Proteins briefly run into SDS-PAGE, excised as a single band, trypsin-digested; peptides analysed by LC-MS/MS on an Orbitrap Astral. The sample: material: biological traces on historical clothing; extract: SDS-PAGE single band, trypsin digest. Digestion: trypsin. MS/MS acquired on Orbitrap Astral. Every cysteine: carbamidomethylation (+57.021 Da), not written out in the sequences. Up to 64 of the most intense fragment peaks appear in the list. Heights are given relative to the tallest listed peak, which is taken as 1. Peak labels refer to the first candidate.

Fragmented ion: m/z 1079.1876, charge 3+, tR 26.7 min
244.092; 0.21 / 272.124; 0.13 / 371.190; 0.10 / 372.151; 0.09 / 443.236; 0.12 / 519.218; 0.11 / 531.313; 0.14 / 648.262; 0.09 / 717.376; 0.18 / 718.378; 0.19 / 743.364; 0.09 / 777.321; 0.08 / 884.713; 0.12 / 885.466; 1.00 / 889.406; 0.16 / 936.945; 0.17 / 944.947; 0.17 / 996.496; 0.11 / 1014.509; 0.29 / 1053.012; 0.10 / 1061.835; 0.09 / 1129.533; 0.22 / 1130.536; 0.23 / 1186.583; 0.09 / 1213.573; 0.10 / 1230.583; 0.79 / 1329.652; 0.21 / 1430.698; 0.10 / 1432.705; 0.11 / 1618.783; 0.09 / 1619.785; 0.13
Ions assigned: [(531.313, "y5"), (717.376, "y7 +GE"), (885.466, "y9 +PA"), (443.236, "y9++"), (1014.509, "y10 +E"), (1129.533, "y11 +D"), (1230.583, "y12 +T"), (1329.652, "y13 +V"), (1430.698, "y14 +T"), (1618.783, "y16 +ST"), (1053.012, "y21++"), (1432.705, "y27++"), (244.092, "b3 +GAD"), (372.151, "b4 +Q"), (519.218, "b5 +F"), (648.262, "b6 +E"), (889.406, "b8 +QL"), (996.496, "y10-H2O"), (944.947, "b18-H2O++"), (371.190, "internal EQL"), (1130.536, "y11 13C"), (1619.785, "y16 13C")]
First choice: GADQFEQLELGKDSVSTTVTDEPAGEGDLVK (very strong)
PTMs: none; Elemental formula: C137H219N35O55; Error: -0.2 ppm; Intensity explained: 82%; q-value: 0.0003; Stretches of unproven order: G1-D3, Q7-L8, E9-L10, G11-V15, S16-T17, P23-A24, G25-E26, G27-K31